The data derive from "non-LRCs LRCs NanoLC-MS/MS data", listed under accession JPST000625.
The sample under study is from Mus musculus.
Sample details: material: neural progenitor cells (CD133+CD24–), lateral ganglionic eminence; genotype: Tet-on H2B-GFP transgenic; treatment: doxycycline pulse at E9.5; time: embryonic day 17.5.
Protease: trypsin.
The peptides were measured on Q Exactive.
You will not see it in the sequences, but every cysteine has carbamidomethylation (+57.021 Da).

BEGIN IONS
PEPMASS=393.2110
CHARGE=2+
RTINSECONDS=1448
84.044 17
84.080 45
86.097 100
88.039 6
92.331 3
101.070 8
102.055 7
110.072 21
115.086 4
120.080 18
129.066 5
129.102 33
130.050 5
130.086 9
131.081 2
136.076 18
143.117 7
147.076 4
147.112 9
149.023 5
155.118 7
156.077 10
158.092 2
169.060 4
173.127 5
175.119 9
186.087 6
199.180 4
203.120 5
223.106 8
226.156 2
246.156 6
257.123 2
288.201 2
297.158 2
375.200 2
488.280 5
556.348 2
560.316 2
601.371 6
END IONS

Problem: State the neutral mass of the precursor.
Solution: Result 784.407 Da; calc: (m/z − 1.00728) × 2.

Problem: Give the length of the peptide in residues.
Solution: Residues: 7.

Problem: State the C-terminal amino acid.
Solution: Arginine (R)

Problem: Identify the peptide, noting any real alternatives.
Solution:
- EPAEALR (fairly confident, 90%)

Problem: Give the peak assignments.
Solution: 84.04 immonium E-H2O, 86.10 immonium L/I, 102.06 a1, 158.09 y1-NH3, 175.12 y1, 288.20 y2, 488.28 y4

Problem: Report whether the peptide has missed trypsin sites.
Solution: No missed sites.

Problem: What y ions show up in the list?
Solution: y1, y2 and y4.

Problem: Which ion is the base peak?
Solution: m/z 86.097, ion immonium L/I, the immonium ion of leucine or isoleucine.